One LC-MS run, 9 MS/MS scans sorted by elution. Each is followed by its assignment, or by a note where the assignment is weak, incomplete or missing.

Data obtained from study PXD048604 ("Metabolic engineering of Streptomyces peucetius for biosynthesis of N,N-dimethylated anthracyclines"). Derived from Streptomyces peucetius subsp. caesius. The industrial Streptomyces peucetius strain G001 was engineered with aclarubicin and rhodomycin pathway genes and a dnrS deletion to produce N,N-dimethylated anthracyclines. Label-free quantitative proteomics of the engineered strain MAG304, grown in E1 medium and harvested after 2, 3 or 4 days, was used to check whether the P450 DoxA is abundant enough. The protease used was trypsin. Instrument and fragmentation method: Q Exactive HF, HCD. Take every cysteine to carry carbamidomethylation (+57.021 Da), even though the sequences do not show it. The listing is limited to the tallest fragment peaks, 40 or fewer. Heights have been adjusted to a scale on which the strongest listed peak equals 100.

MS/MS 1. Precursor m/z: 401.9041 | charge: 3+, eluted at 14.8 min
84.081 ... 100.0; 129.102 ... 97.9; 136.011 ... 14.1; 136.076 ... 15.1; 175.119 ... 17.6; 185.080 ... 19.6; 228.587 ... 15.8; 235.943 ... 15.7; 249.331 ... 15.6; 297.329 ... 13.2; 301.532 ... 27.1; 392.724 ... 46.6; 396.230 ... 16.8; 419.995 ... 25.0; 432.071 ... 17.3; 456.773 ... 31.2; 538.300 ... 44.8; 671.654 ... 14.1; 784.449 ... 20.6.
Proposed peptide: KYKPTTPGRR (probable)
Modifications: none
Precursor mass error: +1.7 ppm
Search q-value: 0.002
Source protein: Large ribosomal subunit protein uL2 (rplB, A0ABY6IB14)
Taxon: Streptomyces peucetius
Residues the ladder does not order: P4-R9
Fragment assignments: 84.081 = immonium K-NH3, 136.076 = immonium Y, 175.119 = y1, 392.724 = y7++, 396.230 = prec-NH3+++, 456.773 = y8++, 538.300 = y9++, 784.449 = y7

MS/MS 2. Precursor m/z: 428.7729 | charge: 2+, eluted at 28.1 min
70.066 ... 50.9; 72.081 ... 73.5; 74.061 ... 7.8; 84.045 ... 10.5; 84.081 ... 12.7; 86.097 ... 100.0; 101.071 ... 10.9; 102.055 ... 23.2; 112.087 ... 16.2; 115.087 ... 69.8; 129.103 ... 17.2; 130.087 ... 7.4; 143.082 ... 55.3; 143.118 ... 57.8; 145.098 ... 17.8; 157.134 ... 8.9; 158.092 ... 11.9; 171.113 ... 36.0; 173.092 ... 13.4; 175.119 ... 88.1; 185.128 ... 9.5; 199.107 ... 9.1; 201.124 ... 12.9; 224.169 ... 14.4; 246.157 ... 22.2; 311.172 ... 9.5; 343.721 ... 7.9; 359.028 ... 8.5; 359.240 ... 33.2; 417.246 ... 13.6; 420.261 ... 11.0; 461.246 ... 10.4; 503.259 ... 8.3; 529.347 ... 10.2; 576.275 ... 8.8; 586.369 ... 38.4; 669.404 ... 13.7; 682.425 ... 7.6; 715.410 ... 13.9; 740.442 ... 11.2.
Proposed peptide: unknown

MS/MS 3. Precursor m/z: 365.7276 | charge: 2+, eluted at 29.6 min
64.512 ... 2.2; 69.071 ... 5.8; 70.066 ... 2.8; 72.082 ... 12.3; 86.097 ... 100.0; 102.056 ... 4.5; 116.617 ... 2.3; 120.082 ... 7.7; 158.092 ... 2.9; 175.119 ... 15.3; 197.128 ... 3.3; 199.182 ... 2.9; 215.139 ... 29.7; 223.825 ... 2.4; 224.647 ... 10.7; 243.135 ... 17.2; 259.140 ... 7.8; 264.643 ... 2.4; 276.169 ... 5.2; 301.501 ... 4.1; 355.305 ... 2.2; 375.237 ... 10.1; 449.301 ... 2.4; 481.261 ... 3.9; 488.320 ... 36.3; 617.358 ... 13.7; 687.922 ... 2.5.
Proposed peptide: not identified

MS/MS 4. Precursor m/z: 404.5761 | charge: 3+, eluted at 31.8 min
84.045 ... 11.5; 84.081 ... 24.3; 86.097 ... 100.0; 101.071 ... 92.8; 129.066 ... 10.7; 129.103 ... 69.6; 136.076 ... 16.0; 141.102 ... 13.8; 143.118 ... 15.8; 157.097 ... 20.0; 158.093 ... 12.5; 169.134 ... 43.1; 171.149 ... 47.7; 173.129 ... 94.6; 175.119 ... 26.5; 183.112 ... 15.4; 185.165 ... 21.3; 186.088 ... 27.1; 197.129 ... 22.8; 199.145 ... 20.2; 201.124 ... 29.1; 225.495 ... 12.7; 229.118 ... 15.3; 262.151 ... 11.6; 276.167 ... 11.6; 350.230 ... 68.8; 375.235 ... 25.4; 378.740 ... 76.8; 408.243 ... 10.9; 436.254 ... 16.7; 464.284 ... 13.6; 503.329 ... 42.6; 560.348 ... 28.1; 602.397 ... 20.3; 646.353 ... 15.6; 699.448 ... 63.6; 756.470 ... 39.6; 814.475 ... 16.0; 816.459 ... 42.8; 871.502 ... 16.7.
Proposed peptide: unidentified

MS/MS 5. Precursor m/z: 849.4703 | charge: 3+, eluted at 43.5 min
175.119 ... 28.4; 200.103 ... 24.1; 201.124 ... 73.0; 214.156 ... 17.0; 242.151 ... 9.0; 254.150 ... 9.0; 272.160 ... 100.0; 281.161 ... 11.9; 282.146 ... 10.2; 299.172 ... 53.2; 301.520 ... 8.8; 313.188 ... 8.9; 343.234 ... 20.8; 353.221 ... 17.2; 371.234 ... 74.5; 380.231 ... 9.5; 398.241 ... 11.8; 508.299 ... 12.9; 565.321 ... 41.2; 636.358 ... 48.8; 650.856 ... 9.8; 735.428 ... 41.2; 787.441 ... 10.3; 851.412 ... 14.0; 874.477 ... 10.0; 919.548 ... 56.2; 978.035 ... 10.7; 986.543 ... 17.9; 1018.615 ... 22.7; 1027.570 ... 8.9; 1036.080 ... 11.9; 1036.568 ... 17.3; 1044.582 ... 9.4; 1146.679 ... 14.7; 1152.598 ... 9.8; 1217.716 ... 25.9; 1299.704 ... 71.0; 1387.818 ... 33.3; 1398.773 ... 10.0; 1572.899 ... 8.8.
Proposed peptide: not identified
Seems to contain ions of: QAVVPSAGLSGTAAQLAR, 2+, precursor 848.98. Ions: 175.119 = y1, 200.103 = b2, 299.172 = b3, 398.241 = b4, 787.441 = y8, 874.477 = y9, 1044.582 = y11, 1299.704 = y14, 1398.773 = y15

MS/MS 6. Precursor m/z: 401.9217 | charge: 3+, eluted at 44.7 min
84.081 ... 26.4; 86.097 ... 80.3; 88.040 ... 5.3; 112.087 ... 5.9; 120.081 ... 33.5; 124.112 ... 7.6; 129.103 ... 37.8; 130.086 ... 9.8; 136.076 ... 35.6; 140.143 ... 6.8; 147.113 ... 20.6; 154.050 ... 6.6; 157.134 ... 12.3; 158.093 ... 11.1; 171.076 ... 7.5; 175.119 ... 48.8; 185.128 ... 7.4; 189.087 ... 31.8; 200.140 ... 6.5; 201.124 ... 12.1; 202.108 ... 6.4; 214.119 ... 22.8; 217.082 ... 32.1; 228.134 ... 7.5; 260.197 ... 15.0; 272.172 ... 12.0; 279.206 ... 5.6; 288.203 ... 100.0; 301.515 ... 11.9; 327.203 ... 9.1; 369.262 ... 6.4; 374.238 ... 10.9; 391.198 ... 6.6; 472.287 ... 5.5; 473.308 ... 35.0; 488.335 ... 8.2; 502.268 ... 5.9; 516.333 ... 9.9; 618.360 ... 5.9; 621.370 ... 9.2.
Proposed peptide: VKLNYLVNLK (probable)
Modifications: none
Precursor mass error: +3.8 ppm
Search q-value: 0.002
Source protein: Biotin synthase (bioB, A0ABY6I1J7)
Taxon: Streptomyces peucetius
Residues the ladder does not order: V1-Y5
Fragment assignments: 84.081 = immonium K-NH3, 86.097 = immonium L/I, 129.103 = y1-H2O, 130.086 = y1-NH3, 136.076 = immonium Y, 147.113 = y1, 260.197 = y2, 327.203 = internal LVN, 374.238 = y3, 391.198 = internal LNY, 473.308 = y4, 618.360 = b5

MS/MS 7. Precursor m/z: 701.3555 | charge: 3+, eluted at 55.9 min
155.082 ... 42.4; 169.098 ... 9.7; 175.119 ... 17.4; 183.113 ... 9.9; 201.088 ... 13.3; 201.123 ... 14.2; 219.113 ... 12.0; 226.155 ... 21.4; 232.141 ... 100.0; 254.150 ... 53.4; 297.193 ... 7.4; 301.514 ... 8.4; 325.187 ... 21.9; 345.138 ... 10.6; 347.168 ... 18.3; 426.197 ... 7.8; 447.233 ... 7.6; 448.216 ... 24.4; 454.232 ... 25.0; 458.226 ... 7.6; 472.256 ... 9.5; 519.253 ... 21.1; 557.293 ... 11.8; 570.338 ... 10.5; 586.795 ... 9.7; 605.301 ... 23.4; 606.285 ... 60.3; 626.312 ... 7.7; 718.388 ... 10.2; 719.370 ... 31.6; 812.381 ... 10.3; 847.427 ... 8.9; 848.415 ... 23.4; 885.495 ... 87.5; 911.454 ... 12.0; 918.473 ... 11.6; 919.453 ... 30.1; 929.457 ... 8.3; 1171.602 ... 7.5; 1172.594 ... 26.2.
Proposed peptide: unassigned

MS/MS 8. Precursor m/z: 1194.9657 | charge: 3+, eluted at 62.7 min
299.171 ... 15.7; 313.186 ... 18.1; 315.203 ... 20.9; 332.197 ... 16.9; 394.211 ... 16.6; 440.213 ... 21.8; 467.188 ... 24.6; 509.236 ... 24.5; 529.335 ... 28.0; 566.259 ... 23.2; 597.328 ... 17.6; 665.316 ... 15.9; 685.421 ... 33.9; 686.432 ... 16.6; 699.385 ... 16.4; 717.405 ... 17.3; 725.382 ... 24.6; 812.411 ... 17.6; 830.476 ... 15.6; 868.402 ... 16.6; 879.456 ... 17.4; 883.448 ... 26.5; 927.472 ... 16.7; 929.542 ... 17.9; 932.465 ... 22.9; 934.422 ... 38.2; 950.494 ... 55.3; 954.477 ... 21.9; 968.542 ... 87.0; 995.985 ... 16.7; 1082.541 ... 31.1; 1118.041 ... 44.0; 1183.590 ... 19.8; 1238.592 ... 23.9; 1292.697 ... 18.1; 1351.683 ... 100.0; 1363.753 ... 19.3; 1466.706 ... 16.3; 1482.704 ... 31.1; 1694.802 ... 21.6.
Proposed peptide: unassigned

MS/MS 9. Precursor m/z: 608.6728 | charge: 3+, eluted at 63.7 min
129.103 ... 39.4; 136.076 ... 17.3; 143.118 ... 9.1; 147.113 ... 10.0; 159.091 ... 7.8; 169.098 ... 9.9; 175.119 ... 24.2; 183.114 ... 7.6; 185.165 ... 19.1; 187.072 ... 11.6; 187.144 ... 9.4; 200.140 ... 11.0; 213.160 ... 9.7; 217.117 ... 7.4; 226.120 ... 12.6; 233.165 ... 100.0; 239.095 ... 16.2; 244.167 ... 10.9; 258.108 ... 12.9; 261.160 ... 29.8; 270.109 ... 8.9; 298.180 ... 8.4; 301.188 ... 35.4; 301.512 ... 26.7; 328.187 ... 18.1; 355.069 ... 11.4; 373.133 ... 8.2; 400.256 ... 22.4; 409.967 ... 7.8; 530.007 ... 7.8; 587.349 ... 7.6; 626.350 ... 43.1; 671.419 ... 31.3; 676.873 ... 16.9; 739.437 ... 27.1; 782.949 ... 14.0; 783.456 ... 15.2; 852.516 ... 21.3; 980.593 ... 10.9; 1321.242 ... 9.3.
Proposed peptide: unidentified
Seems to contain ions of: FILVDAADKILPEVGPK, 3+, precursor 609.02. Ions: 147.113 = y1, 244.167 = y2, 261.160 = b2, 301.188 = y3, 400.256 = y4, 626.350 = y6, 739.437 = y7, 852.516 = y8